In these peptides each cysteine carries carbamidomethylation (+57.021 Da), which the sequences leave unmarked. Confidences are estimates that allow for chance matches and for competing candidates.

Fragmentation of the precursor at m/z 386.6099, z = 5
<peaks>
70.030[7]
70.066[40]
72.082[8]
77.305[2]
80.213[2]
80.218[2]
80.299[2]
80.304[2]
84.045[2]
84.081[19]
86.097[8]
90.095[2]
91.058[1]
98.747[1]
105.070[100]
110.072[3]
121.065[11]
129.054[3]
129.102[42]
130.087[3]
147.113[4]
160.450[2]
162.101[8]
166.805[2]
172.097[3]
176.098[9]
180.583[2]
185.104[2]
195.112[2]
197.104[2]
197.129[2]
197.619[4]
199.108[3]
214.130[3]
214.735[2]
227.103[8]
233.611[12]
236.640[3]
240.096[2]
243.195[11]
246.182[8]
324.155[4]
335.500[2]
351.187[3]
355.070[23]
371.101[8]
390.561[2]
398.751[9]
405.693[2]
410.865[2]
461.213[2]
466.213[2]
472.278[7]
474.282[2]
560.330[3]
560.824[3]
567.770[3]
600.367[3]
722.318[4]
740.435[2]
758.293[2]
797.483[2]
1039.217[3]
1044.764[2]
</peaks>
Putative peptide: GRHN(deam)SEKPPEPVKPEVK - 99%
Modifications: deamidation on N4; Molecular formula: C84H137N25O27; Calculated monoisotopic mass: 1928.0116 Da; Mass error: +0.8 ppm; Cleavages seen: 11 of 16; Species: Homo sapiens; Order taken from the database: G1-R2, S5-K7, P14-E15
Labelled peaks:
y1 147.113
y2 246.182
y4 472.278
y4++ 236.640
y5 600.367
y7++ 398.751
y10++ 560.330
b2 214.130
b3 351.187
b3++ 176.098
b4 466.213
b4++ 233.611
b7++ 405.693
b9+++ 335.500
b11+++ 410.865
y1-H2O 129.102
y1-NH3 130.087
b2-NH3 197.104
int. PPE 324.155
Imm-P 70.066
Imm-V 72.082
Imm-E-H2O 84.045
Imm-K-NH3 84.081
Imm-H 110.072

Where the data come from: The sample under study is from Homo sapiens. Sample conditions: strain: U2OS; material: cells; method: SILAC labelling, Q Exactive. Enzyme used for proteolysis: trypsin. The peptide ions were fragmented by HCD.